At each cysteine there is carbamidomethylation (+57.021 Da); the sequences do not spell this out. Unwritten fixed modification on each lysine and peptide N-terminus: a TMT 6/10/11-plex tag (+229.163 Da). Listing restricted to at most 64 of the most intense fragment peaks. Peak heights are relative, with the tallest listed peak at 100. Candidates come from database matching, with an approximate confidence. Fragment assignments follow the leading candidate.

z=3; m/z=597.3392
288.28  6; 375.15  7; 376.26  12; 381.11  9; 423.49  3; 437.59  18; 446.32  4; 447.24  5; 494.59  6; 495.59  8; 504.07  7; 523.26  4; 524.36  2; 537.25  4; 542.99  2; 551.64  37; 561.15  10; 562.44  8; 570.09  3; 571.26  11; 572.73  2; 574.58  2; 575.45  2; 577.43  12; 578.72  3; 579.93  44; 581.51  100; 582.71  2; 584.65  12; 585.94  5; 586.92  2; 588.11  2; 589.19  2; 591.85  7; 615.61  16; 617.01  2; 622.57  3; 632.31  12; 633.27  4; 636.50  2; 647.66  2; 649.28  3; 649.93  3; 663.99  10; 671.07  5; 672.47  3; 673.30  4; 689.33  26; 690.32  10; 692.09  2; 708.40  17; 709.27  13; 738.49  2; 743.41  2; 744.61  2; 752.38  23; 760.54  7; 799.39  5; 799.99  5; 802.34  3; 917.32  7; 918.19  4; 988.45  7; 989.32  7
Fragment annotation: y2 +LR at 288.28, y3 +S at 375.15, y4 +A at 446.32, y5 +D at 561.15, y6 +A at 632.31, y7 +G at 689.33, y8 +L at 802.34, y9 +D at 917.32, y12(2+) +QLI at 636.50, b5 at 760.54, b7 +ID at 988.45, b8(2+) +L at 551.64, b9(2+) +G at 579.93, b10(2+) +A at 615.61, b12(2+) +DA at 708.40, b13(2+) +S at 752.38, b11-H2O(2+) at 663.99, b9-H2O(2+) or b9-NH3(2+) at 571.26, y6 13C at 633.27, y7 13C at 690.32, y9 13C at 918.19
Peptide: FAAQLIDLGADASLR
Estimated probability: 99%
PTMs: only the fixed ones | Molecular formula: C77[13C]4H133N20[15N]O24 | Calculated monoisotopic mass: 1788.9937 Da | Error: +1.2 ppm | Bonds covered: 10 of 14 | Protein match: CAP-Gly domain-containing linker protein 4 (Clip4, Q8CI96) | Position in protein: 131-145 | Taxon: Mus musculus | Measured neutral mass: 1788.996 Da | Stretches of unproven order: F1-A3, Q4-L5, L14-R15

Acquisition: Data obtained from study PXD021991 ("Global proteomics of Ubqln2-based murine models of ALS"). Species in the dataset: Homo sapiens and Mus musculus. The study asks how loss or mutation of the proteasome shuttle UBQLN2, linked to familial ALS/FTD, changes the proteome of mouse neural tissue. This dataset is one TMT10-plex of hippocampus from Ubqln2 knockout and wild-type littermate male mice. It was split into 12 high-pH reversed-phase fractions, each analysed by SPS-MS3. Experimental condition: material: hippocampus; tmt channels: Ubqln2 knockout and wild type littermates mixed; method: TMT10-plex SPS-MS3, Orbitrap Fusion; fraction: 2. The digest was prepared with trypsin. Peptide fragmentation: CID. MS2 resolution: low (0.5 m/z tolerance).